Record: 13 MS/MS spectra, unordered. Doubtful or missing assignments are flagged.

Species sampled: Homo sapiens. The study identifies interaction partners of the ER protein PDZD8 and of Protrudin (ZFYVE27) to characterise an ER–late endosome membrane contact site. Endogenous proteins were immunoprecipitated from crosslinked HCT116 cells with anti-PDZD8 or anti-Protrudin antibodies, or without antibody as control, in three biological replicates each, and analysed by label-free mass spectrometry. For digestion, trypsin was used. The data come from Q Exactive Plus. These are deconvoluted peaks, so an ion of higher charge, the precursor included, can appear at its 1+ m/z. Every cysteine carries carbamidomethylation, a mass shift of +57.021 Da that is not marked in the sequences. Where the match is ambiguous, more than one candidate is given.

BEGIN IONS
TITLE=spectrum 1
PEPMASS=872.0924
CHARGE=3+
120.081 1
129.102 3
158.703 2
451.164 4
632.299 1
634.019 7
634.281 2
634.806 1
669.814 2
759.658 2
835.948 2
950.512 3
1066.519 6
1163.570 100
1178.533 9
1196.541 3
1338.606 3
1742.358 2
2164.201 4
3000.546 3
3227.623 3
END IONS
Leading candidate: VSSSSGTTPFSSAAALPPGSYASLESR
Conf.: toss-up
Neutral mass: 2613.255 Da
Fragment matches: 120.081 -> immonium F, 1066.519 -> y10, 1163.570 -> y11, 1178.533 -> b13-H2O, 1196.541 -> b13, 1338.606 -> b15

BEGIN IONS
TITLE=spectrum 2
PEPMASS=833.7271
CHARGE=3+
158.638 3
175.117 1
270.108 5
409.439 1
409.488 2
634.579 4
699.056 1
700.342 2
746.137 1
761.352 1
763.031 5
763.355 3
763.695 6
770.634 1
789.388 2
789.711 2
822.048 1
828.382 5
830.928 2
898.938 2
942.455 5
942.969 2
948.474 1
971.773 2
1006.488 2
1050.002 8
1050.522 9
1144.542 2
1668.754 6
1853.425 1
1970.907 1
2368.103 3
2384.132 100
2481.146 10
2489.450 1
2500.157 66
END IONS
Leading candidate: DPGMSQSHNDLVFLEQPEGSRR
Conf.: very likely
Formula: C104H163N33O37S
Theoretical neutral mass: 2498.1608 Da
Share of listed intensity explained: 46%
Neutral mass: 2498.159 Da
Fragment matches: 175.117 -> y1, 270.108 -> b3, 898.938 -> y15 2+, 942.455 -> y16 2+, 1006.488 -> y17 2+, 1050.002 -> y18 2+, 2384.132 -> y21

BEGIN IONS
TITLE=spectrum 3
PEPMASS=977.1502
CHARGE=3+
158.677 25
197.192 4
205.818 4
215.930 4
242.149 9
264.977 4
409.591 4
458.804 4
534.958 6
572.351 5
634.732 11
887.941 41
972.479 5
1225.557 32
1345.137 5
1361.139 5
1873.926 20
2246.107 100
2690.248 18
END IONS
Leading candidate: (ac)-MALPRCTWPNYVWRAVMACLVHR
Conf.: toss-up
Neutral mass: 2928.429 Da
Fragment matches: 887.941 -> y14 2+, 1873.926 -> b14, 2246.107 -> b18

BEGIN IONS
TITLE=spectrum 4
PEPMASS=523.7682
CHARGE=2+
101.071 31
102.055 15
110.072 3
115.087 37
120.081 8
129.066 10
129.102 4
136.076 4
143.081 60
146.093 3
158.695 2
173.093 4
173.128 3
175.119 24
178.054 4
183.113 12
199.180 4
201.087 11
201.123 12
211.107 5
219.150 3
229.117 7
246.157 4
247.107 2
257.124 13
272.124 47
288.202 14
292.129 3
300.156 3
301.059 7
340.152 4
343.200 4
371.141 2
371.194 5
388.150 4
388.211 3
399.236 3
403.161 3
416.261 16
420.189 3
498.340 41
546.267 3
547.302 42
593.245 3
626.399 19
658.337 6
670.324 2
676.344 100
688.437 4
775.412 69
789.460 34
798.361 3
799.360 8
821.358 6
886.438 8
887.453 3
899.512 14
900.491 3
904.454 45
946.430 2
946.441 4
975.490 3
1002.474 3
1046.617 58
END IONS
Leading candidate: AAEVEMQLR
Conf.: near certain
Formula: C43H75N13O15S
Theoretical neutral mass: 1045.5226 Da
Share of listed intensity explained: 64%
Neutral mass: 1045.522 Da
Fragment matches: 101.071 -> immonium Q, 102.055 -> immonium E, 115.087 -> a2, 143.081 -> b2, 173.093 -> int(AE-CO), 175.119 -> y1, 201.087 -> int(AE), 201.123 -> int(EV-CO), 211.107 -> int(EV-H2O), 229.117 -> int(EV), 272.124 -> b3, 288.202 -> y2, 300.156 -> int(AEV), 343.200 -> a4, 371.194 -> b4, 388.211 -> y6 2+, 399.236 -> y3-NH3, 416.261 -> y3, 547.302 -> y4, 658.337 -> y5-H2O, 676.344 -> y5, 775.412 -> y6, 886.438 -> y7-H2O, 904.454 -> y7, 975.490 -> y8

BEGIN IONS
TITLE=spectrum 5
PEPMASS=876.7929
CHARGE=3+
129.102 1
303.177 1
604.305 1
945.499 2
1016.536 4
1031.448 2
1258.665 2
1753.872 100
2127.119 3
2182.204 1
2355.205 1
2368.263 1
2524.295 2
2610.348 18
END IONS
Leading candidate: EMDANKENVILINKADLLTAEQR
Conf.: very likely
Formula: C111H190N32O39S
Theoretical neutral mass: 2627.3589 Da
Share of listed intensity explained: 10%
Neutral mass: 2627.357 Da
Fragment matches: 303.177 -> y2, 604.305 -> y5, 945.499 -> y8, 1016.536 -> y9, 1031.448 -> b9, 1258.665 -> y11, 2182.204 -> y19, 2368.263 -> y21

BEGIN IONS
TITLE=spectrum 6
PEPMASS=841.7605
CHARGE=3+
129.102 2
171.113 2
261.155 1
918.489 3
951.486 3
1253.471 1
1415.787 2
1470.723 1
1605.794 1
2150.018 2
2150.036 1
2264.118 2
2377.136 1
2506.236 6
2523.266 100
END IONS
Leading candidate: LRCVFELPAENDKPHDVEINK
Conf.: very likely
Formula: C110H175N31O35S
Theoretical neutral mass: 2522.2588 Da
Share of listed intensity explained: 88%
Neutral mass: 2522.260 Da
Fragment matches: 129.102 -> y1-H2O, 261.155 -> y2, 918.489 -> b7, 951.486 -> y8, 1605.794 -> y14, 2150.036 -> b18, 2377.136 -> b20, 2523.266 -> parent

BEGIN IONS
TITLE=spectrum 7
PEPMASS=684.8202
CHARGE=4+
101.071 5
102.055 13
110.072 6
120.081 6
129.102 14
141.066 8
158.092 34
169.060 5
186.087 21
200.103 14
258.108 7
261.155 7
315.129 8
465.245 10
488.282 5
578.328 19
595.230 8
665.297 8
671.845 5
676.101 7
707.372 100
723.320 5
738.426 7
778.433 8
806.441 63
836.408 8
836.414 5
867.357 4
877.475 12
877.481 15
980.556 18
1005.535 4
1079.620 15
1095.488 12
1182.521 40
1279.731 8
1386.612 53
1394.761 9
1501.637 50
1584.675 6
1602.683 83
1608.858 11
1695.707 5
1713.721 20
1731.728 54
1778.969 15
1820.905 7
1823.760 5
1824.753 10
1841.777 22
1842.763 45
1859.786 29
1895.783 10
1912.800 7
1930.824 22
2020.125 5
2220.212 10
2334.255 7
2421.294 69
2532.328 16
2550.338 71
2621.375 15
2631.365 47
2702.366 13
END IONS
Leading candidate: HVDLLEVAQETDGFSGSDLKEMCR
Conf.: near certain
Formula: C114H182N32O42S2
Theoretical neutral mass: 2735.2531 Da
Share of listed intensity explained: 61%
Neutral mass: 2735.252 Da
Fragment matches: 101.071 -> immonium Q, 102.055 -> immonium E, 110.072 -> immonium H, 120.081 -> immonium F, 158.092 -> y1-NH3, 200.103 -> int(AQ), 258.108 -> int(QE), 465.245 -> b4, 578.328 -> b5, 595.230 -> y4, 665.297 -> y11 2+, 707.372 -> b6, 723.320 -> y5, 806.441 -> b7, 836.414 -> y6, 877.475 -> b8, 1005.535 -> b9, 1095.488 -> y9, 1182.521 -> y10, 1386.612 -> y12, 1501.637 -> y13, 1584.675 -> y14-H2O, 1602.683 -> y14, 1713.721 -> y15-H2O, 1731.728 -> y15, 1841.777 -> y16-H2O, 1842.763 -> y16-NH3, 1859.786 -> y16, 1912.800 -> y17-H2O, 1930.824 -> y17

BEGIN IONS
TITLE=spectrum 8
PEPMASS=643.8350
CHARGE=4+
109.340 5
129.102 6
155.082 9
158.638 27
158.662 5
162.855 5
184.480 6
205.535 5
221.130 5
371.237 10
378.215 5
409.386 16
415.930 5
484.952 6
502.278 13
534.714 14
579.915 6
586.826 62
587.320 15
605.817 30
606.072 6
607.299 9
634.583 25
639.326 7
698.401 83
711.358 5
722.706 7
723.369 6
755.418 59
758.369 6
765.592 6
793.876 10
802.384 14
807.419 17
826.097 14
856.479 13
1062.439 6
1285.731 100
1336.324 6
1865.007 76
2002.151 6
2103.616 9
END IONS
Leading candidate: GYRLPTSALVNLSHGSRSETGNQK
Conf.: toss-up
Neutral mass: 2571.311 Da
Fragment matches: 129.102 -> y1-H2O, 586.826 -> b11 2+, 587.320 -> b5, 639.326 -> parent-H2O 4+, 755.418 -> b14 2+, 758.369 -> b7-NH3, 807.419 -> y15 2+, 1285.731 -> b12

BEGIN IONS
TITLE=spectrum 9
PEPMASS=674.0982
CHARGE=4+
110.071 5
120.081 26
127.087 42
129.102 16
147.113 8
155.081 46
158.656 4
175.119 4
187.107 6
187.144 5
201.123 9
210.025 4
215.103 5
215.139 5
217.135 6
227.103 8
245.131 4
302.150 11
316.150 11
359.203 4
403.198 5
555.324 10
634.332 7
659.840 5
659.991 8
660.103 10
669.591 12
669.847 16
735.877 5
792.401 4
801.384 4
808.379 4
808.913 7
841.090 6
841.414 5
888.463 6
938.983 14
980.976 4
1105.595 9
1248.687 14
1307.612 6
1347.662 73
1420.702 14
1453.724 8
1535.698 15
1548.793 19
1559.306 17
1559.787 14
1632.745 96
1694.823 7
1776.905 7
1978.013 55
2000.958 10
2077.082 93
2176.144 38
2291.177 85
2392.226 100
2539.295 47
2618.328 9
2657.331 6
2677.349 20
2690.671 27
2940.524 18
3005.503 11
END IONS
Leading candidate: GPFTDVVTTNLKLGNPTDRNVCFK
Conf.: near certain
Formula: C118H189N33O37S
Theoretical neutral mass: 2692.3643 Da
Share of listed intensity explained: 61%
Neutral mass: 2692.364 Da
Fragment matches: 120.081 -> immonium F, 127.087 -> a2, 129.102 -> y1-H2O, 147.113 -> y1, 155.081 -> b2, 187.107 -> int(DV-CO), 201.123 -> int(VT), 215.103 -> int(DV), 217.135 -> int(PF-CO), 245.131 -> int(PF), 302.150 -> b3, 316.150 -> int(TDV), 403.198 -> b4, 659.840 -> y23 4+, 669.591 -> parent-H2O 4+, 669.847 -> parent-NH3 4+, 888.463 -> y15 2+, 938.983 -> y16 2+, 1307.612 -> y11, 1420.702 -> y12, 1548.793 -> y13, 1978.013 -> y17, 2077.082 -> y18, 2176.144 -> y19, 2291.177 -> y20, 2392.226 -> y21, 2539.295 -> y22, 2618.328 -> y23-H2O

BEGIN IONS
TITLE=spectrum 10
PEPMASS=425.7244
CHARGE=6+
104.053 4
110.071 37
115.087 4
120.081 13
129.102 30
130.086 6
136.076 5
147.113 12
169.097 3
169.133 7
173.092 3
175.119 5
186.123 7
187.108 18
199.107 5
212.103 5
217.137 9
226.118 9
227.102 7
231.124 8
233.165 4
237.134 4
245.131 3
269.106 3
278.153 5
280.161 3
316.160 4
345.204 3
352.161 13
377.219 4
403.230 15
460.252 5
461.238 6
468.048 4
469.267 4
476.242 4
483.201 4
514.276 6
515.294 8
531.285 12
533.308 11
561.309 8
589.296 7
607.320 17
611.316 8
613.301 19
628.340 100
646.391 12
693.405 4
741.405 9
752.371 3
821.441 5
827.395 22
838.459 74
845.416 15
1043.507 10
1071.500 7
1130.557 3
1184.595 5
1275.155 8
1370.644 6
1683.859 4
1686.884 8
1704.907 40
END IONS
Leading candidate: DVHMPKHPELADKNVPNLHVMK
Conf.: near certain
Formula: C112H181N33O31S2
Theoretical neutral mass: 2548.3043 Da
Share of listed intensity explained: 53%
Neutral mass: 2548.303 Da
Fragment matches: 104.053 -> immonium M, 110.071 -> immonium H, 129.102 -> y1-H2O, 130.086 -> y1-NH3, 147.113 -> y1, 187.108 -> a2, 199.107 -> int(PE-CO), 212.103 -> int(PN), 227.102 -> int(PE), 237.134 -> int(VH), 269.106 -> int(HM), 278.153 -> y2, 280.161 -> y7 3+, 352.161 -> b3, 377.219 -> y3, 469.267 -> y8 2+, 483.201 -> b4, 514.276 -> y4, 741.405 -> y6, 821.441 -> y7-NH3, 827.395 -> b7-H2O, 838.459 -> y7, 845.416 -> b7, 1043.507 -> a9, 1071.500 -> b9, 1184.595 -> b10, 1275.155 -> parent 2+, 1370.644 -> b12, 1686.884 -> y15-H2O, 1704.907 -> y15

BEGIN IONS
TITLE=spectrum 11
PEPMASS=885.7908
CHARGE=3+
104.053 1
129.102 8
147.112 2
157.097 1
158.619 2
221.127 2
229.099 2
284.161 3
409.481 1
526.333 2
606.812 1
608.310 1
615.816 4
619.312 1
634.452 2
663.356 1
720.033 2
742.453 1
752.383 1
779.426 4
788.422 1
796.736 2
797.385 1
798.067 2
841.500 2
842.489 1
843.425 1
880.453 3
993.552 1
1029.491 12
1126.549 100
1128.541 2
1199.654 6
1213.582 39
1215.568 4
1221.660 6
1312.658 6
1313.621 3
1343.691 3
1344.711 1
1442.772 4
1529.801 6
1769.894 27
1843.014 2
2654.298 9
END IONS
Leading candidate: AKINVAMICQTLVSPPEGNQEISR
Conf.: very likely
Formula: C112H191N33O37S2
Theoretical neutral mass: 2654.3520 Da
Share of listed intensity explained: 64%
Neutral mass: 2654.351 Da
Fragment matches: 104.053 -> immonium M, 284.161 -> int(VSP), 526.333 -> b5, 606.812 -> b11-H2O 2+, 615.816 -> b11 2+, 663.356 -> b12-H2O 2+, 841.500 -> b8, 1029.491 -> y9, 1126.549 -> y10, 1213.582 -> y11, 1312.658 -> y12, 1343.691 -> b12, 1442.772 -> b13, 1529.801 -> b14

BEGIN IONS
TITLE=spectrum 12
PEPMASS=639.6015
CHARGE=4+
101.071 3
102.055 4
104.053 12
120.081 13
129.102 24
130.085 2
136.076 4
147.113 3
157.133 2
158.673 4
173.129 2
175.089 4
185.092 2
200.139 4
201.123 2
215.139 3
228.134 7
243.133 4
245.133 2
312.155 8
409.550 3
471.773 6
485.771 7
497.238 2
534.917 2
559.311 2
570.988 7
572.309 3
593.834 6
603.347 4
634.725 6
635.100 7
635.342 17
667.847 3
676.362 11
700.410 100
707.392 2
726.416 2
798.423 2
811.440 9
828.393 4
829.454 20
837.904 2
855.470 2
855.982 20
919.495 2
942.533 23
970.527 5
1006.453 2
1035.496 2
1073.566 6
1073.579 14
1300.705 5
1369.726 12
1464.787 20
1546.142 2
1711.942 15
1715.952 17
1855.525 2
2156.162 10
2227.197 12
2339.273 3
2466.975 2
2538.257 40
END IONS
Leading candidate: QSLADTTKPSLINIMIEPQATRK
Conf.: near certain
Formula: C110H191N31O36S
Theoretical neutral mass: 2554.3789 Da
Share of listed intensity explained: 72%
Neutral mass: 2554.377 Da
Fragment matches: 101.071 -> a1, 102.055 -> immonium E, 104.053 -> immonium M, 129.102 -> y1-H2O, 130.085 -> y1-NH3, 147.113 -> y1, 173.129 -> int(SL-CO), 185.092 -> int(PS), 200.139 -> int(IN-CO), 201.123 -> int(SL), 215.139 -> int(IE-CO), 228.134 -> int(IN), 243.133 -> int(IE), 245.133 -> int(IM), 312.155 -> b3-NH3, 471.773 -> y8 2+, 497.238 -> b5-H2O, 570.988 -> y15 3+, 593.834 -> y10 2+, 603.347 -> y5, 635.100 -> parent-H2O 4+, 635.342 -> parent-NH3 4+, 676.362 -> b13-H2O 2+, 700.410 -> y6, 707.392 -> y12 2+, 798.423 -> b15-H2O 2+, 811.440 -> y7-H2O, 828.393 -> b8-NH3, 829.454 -> y7, 855.470 -> b16-NH3 2+, 855.982 -> y15 2+, 919.495 -> b17-H2O 2+, 942.533 -> y8, 1073.579 -> y9, 1300.705 -> y11, 1369.726 -> b13, 1464.787 -> b14-H2O, 2156.162 -> y19, 2227.197 -> y20

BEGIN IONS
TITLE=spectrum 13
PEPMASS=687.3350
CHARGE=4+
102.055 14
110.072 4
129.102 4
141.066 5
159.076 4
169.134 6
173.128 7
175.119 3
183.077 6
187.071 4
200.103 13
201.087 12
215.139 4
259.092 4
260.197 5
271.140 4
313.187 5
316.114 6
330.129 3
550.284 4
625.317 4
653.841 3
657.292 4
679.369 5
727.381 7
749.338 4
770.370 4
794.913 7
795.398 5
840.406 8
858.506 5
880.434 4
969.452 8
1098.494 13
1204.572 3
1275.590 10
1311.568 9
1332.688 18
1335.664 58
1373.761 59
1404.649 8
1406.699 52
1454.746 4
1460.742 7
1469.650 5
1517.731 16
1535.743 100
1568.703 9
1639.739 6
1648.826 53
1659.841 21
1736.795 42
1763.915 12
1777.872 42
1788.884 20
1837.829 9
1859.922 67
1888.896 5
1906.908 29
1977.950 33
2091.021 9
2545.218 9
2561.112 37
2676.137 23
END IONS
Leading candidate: SGPVDEALAEELEAPRPEEEGSGHKL
Conf.: very likely
Formula: C116H184N32O45
Theoretical neutral mass: 2745.3093 Da
Share of listed intensity explained: 51%
Neutral mass: 2745.311 Da
Fragment matches: 102.055 -> immonium E, 110.072 -> immonium H, 159.076 -> int(EG-CO), 183.077 -> int(EA-H2O), 187.071 -> int(EG), 201.087 -> int(EA), 259.092 -> int(EE), 260.197 -> y2, 316.114 -> int(DEA), 330.129 -> int(AEE), 550.284 -> y15 3+, 625.317 -> int(PVDEAL), 840.406 -> b9, 880.434 -> y16-H2O 2+, 969.452 -> b10, 1098.494 -> b11, 1335.664 -> y12, 1406.699 -> y13, 1517.731 -> y14-H2O, 1535.743 -> y14, 1648.826 -> y15, 1777.872 -> y16, 1888.896 -> y17-H2O, 1906.908 -> y17, 1977.950 -> y18, 2091.021 -> y19